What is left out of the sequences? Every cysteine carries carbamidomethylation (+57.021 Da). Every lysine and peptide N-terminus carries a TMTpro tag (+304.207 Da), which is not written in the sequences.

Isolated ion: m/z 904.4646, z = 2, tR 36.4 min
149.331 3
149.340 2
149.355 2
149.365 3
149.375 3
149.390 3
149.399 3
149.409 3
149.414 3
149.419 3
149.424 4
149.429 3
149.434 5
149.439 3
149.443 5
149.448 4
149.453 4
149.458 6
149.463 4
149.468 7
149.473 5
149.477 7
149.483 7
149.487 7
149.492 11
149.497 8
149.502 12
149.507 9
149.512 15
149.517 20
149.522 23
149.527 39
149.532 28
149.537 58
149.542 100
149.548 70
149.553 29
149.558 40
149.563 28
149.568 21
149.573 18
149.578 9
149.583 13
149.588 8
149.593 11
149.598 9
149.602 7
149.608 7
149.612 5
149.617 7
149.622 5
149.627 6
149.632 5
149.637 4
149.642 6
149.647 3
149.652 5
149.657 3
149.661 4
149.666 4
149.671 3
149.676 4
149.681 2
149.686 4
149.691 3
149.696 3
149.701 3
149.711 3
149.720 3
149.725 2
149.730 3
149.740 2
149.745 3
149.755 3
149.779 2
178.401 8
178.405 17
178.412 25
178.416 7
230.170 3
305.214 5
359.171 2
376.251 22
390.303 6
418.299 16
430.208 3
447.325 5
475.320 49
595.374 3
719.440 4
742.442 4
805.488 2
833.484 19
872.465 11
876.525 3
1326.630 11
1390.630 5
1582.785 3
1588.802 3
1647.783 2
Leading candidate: LPCEM(ox)DFSGK, probability 90%
Mods: oxidation on M5
Formula: C66[13C]14H128N14[15N]4O24S2
Monoisotopic mass: 1806.9141 Da
Bond coverage: 3 of 9
Neutral mass: 1806.915 Da
Ions assigned:
418.299 b1
872.465 precursor-64^2
1326.630 y9-64
390.303 a1
1390.630 y9
305.214 intact tag
742.442 y4
595.374 y3

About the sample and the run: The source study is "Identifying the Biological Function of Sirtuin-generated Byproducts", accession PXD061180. The sample comes from Homo sapiens. Sample details: strain: HCT116; material: cell lysate; extract: soluble fraction after 48-58 °C heat gradient; multiplexed treatments: water control, O-acetyl-ADP-ribose, ADP-ribose, nicotinamide, NAD, AMP (1 mM each). Proteins were subjected to digestion with trypsin. The measurements used Orbitrap Fusion Lumos as the mass spectrometer and HCD for fragmentation.